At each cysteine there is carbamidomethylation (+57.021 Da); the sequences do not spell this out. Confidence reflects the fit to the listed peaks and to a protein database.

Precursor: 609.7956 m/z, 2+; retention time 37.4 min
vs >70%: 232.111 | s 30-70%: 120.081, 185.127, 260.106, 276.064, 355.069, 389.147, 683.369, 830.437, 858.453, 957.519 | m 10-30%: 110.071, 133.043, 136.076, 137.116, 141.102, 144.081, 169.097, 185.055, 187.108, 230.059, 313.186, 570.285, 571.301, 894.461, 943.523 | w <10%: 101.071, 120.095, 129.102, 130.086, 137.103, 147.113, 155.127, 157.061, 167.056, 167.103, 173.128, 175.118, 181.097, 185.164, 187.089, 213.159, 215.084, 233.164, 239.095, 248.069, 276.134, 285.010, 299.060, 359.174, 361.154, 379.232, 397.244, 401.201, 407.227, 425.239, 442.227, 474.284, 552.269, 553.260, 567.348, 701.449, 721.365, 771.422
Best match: CDLFIQEGAR(+10) (very high)
Modified residues: a heavy SILAC label on R10 | Molecular formula: C45[13C]6H81N11[15N]4O17S | Calculated monoisotopic mass: 1217.5738 Da | Explained intensity: 34% | Protein match: Cytokine-like nuclear factor N-PAC (GLYR1, Q49A26) | Residues: 303-312 | Taxon: Homo sapiens
Matched peaks:
101.071 → imm Q
120.081 → imm F
133.043 → a1
185.127 → y1
248.069 → a2
276.064 → b2
313.186 → y3
361.154 → a3
389.147 → b3
442.227 → y4
553.260 → y5-NH3
570.285 → y5
683.369 → y6
830.437 → y7
943.523 → y8

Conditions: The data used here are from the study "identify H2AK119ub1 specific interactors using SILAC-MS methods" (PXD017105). Sample: Homo sapiens. Sample conditions: strain: HEK293T; material: nuclear extract pull-down; extract: mononucleosome pull-down, in-gel digest; bait: H2AK119ub1 mononucleosome and unmodified H2A mononucleosome mixed. The sample was digested using trypsin. The instrument was Q Exactive, and the fragmentation method was HCD.